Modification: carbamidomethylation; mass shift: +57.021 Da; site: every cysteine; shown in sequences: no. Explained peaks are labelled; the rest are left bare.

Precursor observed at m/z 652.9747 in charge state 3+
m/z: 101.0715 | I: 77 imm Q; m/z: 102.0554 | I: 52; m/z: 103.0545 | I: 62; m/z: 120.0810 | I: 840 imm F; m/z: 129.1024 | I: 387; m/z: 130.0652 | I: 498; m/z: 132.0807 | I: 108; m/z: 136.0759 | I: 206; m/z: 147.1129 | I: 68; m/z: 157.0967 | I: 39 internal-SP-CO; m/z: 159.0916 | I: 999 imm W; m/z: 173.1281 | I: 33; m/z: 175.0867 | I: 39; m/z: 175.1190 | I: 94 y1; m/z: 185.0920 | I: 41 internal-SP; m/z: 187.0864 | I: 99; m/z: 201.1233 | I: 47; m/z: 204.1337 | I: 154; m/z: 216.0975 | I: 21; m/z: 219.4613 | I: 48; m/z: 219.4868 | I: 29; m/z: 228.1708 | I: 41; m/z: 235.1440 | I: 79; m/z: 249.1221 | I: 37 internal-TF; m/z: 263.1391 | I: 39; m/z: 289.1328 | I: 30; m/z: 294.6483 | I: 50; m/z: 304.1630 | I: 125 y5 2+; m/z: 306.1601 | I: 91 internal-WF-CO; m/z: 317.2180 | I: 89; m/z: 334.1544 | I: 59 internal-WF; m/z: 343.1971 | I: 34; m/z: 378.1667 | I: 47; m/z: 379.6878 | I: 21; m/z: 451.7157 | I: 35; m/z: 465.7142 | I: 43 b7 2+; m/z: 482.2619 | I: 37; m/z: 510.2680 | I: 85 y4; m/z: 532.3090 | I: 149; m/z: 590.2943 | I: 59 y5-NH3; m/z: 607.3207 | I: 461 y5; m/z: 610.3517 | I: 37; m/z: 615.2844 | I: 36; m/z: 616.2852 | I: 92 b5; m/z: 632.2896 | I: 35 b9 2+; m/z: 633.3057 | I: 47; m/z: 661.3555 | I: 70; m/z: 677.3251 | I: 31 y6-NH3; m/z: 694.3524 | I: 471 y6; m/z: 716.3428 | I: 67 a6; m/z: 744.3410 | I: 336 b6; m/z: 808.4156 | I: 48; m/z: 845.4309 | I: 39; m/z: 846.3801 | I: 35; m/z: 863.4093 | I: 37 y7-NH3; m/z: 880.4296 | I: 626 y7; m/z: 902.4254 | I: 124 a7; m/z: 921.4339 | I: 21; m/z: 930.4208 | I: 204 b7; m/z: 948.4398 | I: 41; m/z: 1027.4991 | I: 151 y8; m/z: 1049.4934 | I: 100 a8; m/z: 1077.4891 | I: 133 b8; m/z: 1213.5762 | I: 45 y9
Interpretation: TRDGWQWFWSPSTFR
Confidence: almost certain, 99%
Mods: none
Elemental formula: C93H121N25O23
Monoisotopic mass: 1955.9067 Da
Matched intensity: 66%
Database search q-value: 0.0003
Protein match: Apolipoprotein C-IV (APOC4, P55056)
Species: Homo sapiens
Neutral mass: 1955.902 Da

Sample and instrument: Organism(s): Homo sapiens. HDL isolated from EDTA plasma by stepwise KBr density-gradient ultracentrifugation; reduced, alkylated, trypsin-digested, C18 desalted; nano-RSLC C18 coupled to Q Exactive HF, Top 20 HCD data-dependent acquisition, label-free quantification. Conditions of this sample: material: HDL from plasma; clinical group: hemodialysis, non-diabetic. Digested with trypsin.